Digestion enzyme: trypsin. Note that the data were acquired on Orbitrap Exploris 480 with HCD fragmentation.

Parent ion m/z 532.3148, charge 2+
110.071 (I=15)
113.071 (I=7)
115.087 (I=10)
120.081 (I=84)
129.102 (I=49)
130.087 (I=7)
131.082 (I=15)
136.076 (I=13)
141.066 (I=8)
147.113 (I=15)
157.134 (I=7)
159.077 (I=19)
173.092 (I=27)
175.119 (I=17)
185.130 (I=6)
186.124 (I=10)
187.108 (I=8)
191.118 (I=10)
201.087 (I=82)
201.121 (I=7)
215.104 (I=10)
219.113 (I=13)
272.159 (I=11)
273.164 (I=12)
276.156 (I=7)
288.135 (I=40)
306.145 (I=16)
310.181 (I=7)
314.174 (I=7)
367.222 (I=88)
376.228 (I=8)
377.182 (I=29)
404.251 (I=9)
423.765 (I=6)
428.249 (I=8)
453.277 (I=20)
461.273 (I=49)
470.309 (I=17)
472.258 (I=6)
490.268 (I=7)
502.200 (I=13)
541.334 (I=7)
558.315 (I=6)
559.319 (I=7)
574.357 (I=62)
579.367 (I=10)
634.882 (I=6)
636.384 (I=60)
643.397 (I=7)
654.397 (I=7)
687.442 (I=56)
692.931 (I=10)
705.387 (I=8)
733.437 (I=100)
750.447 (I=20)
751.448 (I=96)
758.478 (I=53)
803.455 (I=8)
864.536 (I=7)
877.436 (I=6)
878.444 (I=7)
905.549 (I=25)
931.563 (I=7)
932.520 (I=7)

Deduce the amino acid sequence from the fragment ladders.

Neutral precursor mass: 1062.615 Da, from m/z 532.3148 at charge 2+.

y ions in order from the C-terminus, measured from water plus a proton (19.018):
y1 147.113: +128.095 = K
y2 276.156: +129.043 = E
y3 404.251: +128.095 = K
y4 461.273: +57.022 = G
y5 574.357: +113.084 = L/I
y6 687.442: +113.085 = L/I
y7 758.478: +71.036 = A
y8 905.549: +147.071 = F
Spacing between the final y ion and MH+: 158.07 = a gap that fits A + S, or G + T (order open)

b series, N-terminal residue first, counted from a proton (1.007):
b2 159.077: +158.070 = a gap that fits A + S, or G + T (order open)
b3 306.145: +147.068 = F
b4 377.182: +71.037 = A
b5 490.268: +113.086 = L/I

What the steps support is <158.070>FALLGKEK; they leave the rest open. L stands for leucine or isoleucine, which have the same mass.

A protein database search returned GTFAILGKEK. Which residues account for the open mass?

GT accounts for the 158.070 gap (calc. 158.069).
The whole peptide comes to 1062.607 Da, against 1062.615 measured.

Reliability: very high
Labelled peaks: 120.081 = Imm-F, 129.102 = y1-H2O, 130.087 = y1-NH3, 131.082 = a2, 141.066 = b2-H2O, 147.113 = y1, 159.077 = b2, 276.156 = y2, 288.135 = b3-H2O, 306.145 = b3, 377.182 = b4, 404.251 = y3, 428.249 = internal LGKE, 453.277 = y8++, 461.273 = y4, 472.258 = b5-H2O, 490.268 = b5, 574.357 = y5, 687.442 = y6, 758.478 = y7, 905.549 = y8